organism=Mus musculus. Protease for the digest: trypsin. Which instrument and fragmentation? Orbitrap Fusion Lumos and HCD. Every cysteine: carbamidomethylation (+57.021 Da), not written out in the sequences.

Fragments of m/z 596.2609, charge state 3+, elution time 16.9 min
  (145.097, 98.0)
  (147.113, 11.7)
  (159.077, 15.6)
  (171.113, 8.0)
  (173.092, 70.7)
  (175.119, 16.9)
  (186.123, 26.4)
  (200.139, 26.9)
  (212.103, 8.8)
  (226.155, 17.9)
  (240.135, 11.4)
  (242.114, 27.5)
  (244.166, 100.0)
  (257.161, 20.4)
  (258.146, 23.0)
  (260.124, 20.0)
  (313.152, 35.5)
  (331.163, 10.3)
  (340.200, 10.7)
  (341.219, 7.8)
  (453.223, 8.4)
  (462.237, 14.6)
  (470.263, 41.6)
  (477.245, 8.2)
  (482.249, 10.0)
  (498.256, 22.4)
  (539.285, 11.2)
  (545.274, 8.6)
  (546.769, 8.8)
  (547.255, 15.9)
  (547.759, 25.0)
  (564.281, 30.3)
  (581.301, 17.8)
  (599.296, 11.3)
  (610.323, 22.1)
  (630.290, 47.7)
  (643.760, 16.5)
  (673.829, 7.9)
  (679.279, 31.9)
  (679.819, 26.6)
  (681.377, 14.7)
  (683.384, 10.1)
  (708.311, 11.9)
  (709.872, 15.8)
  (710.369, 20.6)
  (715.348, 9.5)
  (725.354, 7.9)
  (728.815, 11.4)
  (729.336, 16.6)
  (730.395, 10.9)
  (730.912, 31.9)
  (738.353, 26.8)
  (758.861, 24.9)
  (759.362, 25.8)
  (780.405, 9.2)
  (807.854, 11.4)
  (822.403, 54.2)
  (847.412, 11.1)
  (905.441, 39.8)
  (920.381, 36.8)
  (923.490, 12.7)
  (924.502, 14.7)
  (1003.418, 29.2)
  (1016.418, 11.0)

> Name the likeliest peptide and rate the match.
TASAVAGKT[Phospho]PDAS[Phospho]PEPK 99%

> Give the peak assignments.
145.097 = a2 | 147.113 = y1 | 159.077 = AS internal | 171.113 = AV internal | 173.092 = b2 | 186.123 = GK internal | 226.155 = y2-H2O | 240.135 = SAV-H2O internal | 242.114 = b3-H2O | 244.166 = y2 | 257.161 = AGK internal | 258.146 = SAV internal | 260.124 = b3 | 313.152 = b4-H2O | 331.163 = b4 | 470.263 = y4 | 539.285 = y5-H3PO4 | 610.323 = y6-H3PO4 | 630.290 = y12-H3PO4++ | 643.760 = y11++ | 679.279 = y12++ | 679.819 = y13-H3PO4++ | 715.348 = y14-H3PO4++ | 725.354 = y7-H3PO4 | 728.815 = y13++ | 758.861 = y15-H3PO4++ | 759.362 = y15-H3PO4++ isotope | 807.854 = y15++ | 822.403 = y8-H3PO4 | 920.381 = y8 | 1003.418 = y9-H3PO4

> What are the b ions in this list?
b2, b3 and b4.

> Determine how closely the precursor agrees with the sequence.
The theoretical value, m/z 596.2602, yields a relative error of +1.2 ppm.